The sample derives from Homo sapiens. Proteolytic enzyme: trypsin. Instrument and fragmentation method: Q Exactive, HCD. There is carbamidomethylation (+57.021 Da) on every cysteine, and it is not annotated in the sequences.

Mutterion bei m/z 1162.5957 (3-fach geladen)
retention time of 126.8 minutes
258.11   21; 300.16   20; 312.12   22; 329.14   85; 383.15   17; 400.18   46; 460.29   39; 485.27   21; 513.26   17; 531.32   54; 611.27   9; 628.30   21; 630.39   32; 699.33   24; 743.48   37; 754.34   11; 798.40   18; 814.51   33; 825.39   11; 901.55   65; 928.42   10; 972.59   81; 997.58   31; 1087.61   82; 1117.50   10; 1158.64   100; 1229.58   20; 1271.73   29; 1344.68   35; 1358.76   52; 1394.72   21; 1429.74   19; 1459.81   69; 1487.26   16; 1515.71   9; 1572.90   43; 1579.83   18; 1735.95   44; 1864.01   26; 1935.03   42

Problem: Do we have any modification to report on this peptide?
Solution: None.

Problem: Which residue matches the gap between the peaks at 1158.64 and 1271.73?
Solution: The peaks are 113.09 apart, matching leucine or isoleucine (L/I) with residue mass 113.08.

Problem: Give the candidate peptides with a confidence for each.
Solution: AQEALDAVSTLEEGHAQYLTSLADASALVAALTR - 0.99

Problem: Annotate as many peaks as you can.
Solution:
1158.64,y12
329.14,b3
1087.61,y11
972.59,y10
1459.81,y15
901.55,y9
531.32,y5
1358.76,y14
400.18,b4
1735.95,y17
1572.90,y16
1935.03,y19
460.29,y4
743.48,y7
1344.68,y26 2+
814.51,y8
630.39,y6
1271.73,y13
1864.01,y18
699.33,b7
312.12,b3-NH3
628.30,b6
485.27,a5
258.11,int(QE)
300.16,int(ALD)
1429.74,y28 2+
798.40,b8
513.26,b5
383.15,b4-NH3
1487.26,y29 2+
611.27,b6-NH3

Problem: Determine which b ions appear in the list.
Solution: b3, b4, b5, b6, b7 and b8.

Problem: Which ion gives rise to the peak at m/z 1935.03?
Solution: Peak m/z 1935.03 -> y19: the last 19 residues (AQYLTSLADASALVAALTR), charge 1+.